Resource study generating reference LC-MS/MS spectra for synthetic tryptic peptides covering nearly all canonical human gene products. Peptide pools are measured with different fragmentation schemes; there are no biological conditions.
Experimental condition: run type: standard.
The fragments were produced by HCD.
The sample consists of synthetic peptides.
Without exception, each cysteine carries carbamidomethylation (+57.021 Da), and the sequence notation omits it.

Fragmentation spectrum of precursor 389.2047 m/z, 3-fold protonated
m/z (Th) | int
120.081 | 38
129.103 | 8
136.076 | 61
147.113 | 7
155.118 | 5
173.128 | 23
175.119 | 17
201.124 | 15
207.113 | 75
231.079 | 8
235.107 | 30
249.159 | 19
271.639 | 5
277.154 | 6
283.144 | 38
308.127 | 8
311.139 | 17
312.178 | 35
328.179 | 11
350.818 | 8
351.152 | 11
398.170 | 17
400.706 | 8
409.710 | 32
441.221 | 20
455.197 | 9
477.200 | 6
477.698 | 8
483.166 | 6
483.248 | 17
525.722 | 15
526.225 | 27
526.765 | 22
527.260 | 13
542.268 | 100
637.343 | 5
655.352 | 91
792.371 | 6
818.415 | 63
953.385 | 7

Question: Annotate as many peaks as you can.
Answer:
175.119 → y1 +R
312.178 → y2 +H
441.221 → y3 +E
542.268 → y4 +T
271.639 → y4++
655.352 → y5 +L
328.179 → y5++
818.415 → y6 +Y
409.710 → y6++
483.248 → y7++ +F
526.765 → y8++ +S
201.124 → b2 +LS
637.343 → y5-H2O
400.706 → y6-H2O++
173.128 → a2
207.113 → internal-SF-CO
235.107 → internal-SF
249.159 → internal-YL-CO
277.154 → internal-YL
283.144 → internal-FY-CO
311.139 → internal-FY
398.170 → internal-SFY
120.081 → Imm-F
136.076 → Imm-Y

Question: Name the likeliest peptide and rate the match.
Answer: {"LSFYLTEHR": "99%"}

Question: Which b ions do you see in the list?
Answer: b2.

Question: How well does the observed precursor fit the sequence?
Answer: From the calculated m/z, 389.2049, an error of -0.4 ppm follows.

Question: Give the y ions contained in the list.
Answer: y1, y2, y3, y4, y5, y6, y7 and y8.